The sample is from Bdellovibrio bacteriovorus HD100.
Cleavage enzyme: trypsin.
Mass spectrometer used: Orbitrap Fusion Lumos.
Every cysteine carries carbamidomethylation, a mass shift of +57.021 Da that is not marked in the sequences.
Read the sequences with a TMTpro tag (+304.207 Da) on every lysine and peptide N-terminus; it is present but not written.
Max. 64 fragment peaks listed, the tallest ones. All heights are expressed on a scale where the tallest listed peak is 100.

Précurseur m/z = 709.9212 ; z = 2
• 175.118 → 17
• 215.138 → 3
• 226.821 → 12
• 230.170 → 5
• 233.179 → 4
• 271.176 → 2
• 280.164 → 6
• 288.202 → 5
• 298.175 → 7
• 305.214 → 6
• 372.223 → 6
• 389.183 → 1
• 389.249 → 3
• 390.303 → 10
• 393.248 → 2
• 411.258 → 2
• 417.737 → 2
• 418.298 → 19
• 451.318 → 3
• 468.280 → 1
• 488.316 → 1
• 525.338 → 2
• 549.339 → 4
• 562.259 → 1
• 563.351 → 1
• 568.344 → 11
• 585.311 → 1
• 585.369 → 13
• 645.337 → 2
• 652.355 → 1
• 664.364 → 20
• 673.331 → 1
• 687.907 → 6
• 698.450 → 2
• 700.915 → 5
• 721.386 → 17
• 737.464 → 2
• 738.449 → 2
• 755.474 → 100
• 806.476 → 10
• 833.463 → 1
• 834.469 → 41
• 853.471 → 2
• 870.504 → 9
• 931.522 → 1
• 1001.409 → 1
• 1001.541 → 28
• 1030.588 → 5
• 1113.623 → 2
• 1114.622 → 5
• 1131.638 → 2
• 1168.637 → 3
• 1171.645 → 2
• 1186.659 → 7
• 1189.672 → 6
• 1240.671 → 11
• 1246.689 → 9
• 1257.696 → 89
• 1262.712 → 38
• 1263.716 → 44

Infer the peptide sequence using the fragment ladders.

Precursor: m/z 709.9212; charge: 2+; neutral mass: 1417.828 Da.

y series, C-terminal residue first, counted from water plus a proton (19.018):
y1 175.118: +156.100 = R
y2 288.202: +113.084 = L/I
y3 389.249: +101.047 = T
y4 488.316: +99.067 = V
y5 585.369: +97.053 = P
y6 698.450: +113.081 = L/I
y7 755.474: +57.024 = G
y8 870.504: +115.030 = D
y9 1001.541: +131.037 = M
Intact peptide (MH+) less the final y ion: 417.29 = L/I with the terminal +304.21

b ladder as read from the N-terminus, with a proton (1.007) as the base:
b1 418.298: +417.291 = L/I with the terminal +304.21
b2 549.339: +131.041 = M
b3 664.364: +115.025 = D
b4 721.386: +57.022 = G
b5 834.469: +113.083 = L/I
b6 931.522: +97.053 = P
b7 1030.588: +99.066 = V
b8 1131.638: +101.050 = T
Beyond the last b ion, up to the whole peptide (MH+, less water): 269.19 = tentatively L/I + R, order unknown

IMDGLPVTIR, calculated mass 1417.829 Da, is the peptide that was matched. The ladders do not distinguish L from I.

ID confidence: near certain
Assigned peaks:
175.118: y1
215.138: int(TI)
271.176: y2-NH3
280.164: int(PVT-H2O)
288.202: y2
298.175: int(PVT)
305.214: tag ion
372.223: y3-NH3
389.249: y3
390.303: a1
411.258: int(LPVT)
418.298: b1
488.316: y4
549.339: b2
568.344: y5-NH3
585.369: y5
664.364: b3
698.450: y6
700.915: prec-H2O++
721.386: b4
737.464: y7-H2O
738.449: y7-NH3
755.474: y7
806.476: a5
834.469: b5
853.471: y8-NH3
870.504: y8
931.522: b6
1001.541: y9
1030.588: b7
1113.623: b8-H2O
1131.638: b8